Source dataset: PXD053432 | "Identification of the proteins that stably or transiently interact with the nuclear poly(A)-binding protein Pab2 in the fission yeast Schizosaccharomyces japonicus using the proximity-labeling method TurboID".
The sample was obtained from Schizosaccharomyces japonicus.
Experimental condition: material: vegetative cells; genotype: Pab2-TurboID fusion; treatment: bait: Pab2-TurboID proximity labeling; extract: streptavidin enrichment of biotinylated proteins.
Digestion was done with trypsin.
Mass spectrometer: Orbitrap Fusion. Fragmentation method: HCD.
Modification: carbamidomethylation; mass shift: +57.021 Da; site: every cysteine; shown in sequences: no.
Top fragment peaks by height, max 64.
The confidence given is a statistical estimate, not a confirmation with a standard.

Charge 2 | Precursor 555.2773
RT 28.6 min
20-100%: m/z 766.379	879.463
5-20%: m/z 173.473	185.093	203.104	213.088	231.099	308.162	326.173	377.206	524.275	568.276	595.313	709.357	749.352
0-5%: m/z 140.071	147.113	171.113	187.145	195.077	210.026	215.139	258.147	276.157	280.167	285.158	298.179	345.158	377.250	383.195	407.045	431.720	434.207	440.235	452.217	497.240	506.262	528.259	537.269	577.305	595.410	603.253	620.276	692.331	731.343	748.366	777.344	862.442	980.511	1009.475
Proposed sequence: ETIGNAFTEK (confident, 99%)
Mods: none | Bond coverage: 9 of 9 | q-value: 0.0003 | Source protein: Translation initiation factor eIF4G (tif471, B6JZC5)
What each peak is: y1 (147.11), internal IG (171.11), internal TI-CO (187.15), a2 (203.10), b2-H2O (213.09), internal TI (215.14), b2 (231.10), y2-H2O (258.15), y2 (276.16), internal IGN (285.16), b3-H2O (326.17), y3 (377.21), b4-H2O (383.20), y8-NH3++ (431.72), internal NAFT (434.21), y8++ (440.24), b5-H2O (497.24), y4-H2O (506.26), y4 (524.28), b6-H2O (568.28), y5-H2O (577.31), y5 (595.31), y6-NH3 (692.33), y6 (709.36), y7-H2O (748.37), y7-NH3 (749.35), y7 (766.38), y8-NH3 (862.44), y8 (879.46), y9 (980.51)